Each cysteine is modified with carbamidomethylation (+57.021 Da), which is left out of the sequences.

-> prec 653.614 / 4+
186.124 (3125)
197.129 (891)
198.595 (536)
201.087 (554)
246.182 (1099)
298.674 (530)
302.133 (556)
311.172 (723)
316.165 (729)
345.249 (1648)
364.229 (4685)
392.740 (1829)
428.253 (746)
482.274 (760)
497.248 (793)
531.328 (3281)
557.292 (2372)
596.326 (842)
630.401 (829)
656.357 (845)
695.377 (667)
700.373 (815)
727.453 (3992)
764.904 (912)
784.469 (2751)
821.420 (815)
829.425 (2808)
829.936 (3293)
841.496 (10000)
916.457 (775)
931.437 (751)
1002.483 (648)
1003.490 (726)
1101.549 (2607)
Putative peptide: GKPAFSVDEAVKVAEELGGPVWVVK [0.99]
Calculated monoisotopic mass: 2610.4057 Da | Bonds covered: 14 of 24 | Precursor neutral mass: 2610.427 Da | Order taken from the database: G1-K2, P3-E9, K12-A14, V24-K25
Ions assigned: y2 246.182, y3 345.249, y4 531.328, y5 630.401, y6 727.453, y6++ 364.229, y7 784.469, y7++ 392.740, y8 841.496, b2 186.124, b9 931.437, b10 1002.483, b11 1101.549, b14++ 700.373, b15++ 764.904, b16++ 829.425, b13-NH3++ 656.357, int. PV 197.129, int. EA 201.087, int. SVD 302.133, int. GGPV 311.172, int. PAF 316.165, int. EAVK 428.253, int. PVWV 482.274, b10 isotope 1003.490

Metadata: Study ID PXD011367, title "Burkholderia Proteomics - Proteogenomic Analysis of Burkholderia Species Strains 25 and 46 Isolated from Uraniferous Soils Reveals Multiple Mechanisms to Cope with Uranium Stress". Species: Burkholderia sp. H5.7(2011). Conditions of this sample: strain: SRS-46; genome: SAMN08567954; material: cells; treatment: untreated (no uranium); dose: 0 µM uranium; time: 1 day; medium: 4 M medium with 0.04% yeast extract. The protease here was trypsin. Mass spectrometer: Q Exactive.